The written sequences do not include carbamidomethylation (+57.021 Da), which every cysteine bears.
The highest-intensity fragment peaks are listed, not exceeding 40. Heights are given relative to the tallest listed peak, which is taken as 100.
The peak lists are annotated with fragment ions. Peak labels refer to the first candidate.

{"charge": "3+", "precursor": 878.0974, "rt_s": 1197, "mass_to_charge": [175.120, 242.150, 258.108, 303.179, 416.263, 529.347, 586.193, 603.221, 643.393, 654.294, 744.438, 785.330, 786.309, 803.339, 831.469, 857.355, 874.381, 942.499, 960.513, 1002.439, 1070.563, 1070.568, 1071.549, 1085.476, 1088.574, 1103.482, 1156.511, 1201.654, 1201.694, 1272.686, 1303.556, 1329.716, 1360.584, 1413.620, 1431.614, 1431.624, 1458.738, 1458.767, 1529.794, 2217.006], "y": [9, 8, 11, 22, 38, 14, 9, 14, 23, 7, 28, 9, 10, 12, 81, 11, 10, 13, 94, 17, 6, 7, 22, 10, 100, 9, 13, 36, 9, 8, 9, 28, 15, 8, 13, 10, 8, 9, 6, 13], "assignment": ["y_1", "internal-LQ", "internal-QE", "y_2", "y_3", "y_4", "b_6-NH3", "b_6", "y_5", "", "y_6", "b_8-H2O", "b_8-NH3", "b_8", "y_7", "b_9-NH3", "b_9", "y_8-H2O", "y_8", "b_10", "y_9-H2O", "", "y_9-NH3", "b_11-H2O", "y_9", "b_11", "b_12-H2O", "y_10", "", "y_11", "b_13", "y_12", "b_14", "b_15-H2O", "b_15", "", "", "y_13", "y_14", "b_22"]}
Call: NANDGMSIAQTAEGALQESTNILQR
Confidence: low, 50%
Close rivals: NANDGMSLAQTAEGALQESTNILQR, low, 50%
Leucine and isoleucine cannot be told apart here.
Measured neutral mass: 2631.270 Da

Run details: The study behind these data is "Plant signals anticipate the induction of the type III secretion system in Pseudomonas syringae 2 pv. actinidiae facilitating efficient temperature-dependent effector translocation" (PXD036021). Sample species: Pseudomonas syringae. Cleavage enzyme: trypsin. Instrument used: TripleTOF 5600.